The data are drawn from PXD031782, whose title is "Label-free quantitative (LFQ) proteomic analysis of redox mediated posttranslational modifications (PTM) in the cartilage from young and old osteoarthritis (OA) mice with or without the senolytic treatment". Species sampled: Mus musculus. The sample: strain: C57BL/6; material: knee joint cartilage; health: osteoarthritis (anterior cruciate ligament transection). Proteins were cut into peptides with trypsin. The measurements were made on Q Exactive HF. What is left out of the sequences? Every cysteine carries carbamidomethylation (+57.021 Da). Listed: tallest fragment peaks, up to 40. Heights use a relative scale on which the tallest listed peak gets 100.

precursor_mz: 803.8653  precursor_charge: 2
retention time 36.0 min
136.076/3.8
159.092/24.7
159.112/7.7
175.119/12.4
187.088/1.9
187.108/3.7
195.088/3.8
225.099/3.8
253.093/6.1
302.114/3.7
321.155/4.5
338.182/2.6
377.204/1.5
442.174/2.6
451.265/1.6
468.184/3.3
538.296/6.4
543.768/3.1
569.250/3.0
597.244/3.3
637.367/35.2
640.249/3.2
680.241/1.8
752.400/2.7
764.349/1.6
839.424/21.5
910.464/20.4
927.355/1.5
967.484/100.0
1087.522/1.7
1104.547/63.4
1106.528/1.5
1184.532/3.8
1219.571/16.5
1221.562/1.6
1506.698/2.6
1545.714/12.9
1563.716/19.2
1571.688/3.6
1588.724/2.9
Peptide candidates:
1. (+43.01)-GTWDHGASDVSLYR (confidence 90%)
Theoretical neutral mass: 1605.7172 Da | Mass error: -0.7 ppm | Intensity explained: 84% | Cleavages seen: 12 of 13 | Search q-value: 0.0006 | Protein's organism: Mus musculus | Observed mass: 1605.716 Da | Stretches of unproven order: T2-W3
Peaks accounted for:
| m/z | ion |
|---|---|
| 136.076 | imm Y |
| 159.092 | imm W |
| 159.112 | int VS-CO |
| 175.119 | y1 |
| 187.108 | int VS |
| 195.088 | int HG |
| 225.099 | int DH-CO |
| 253.093 | int DH |
| 302.114 | int WD |
| 321.155 | y2-NH3 |
| 338.182 | y2 |
| 451.265 | y3 |
| 538.296 | y4 |
| 543.768 | y10-H2O++ |
| 637.367 | y5 |
| 640.249 | b5 |
| 752.400 | y6 |
| 839.424 | y7 |
| 910.464 | y8 |
| 967.484 | y9 |
| 1087.522 | y10-NH3 |
| 1104.547 | y10 |
| 1219.571 | y11 |
| 1506.698 | y13 |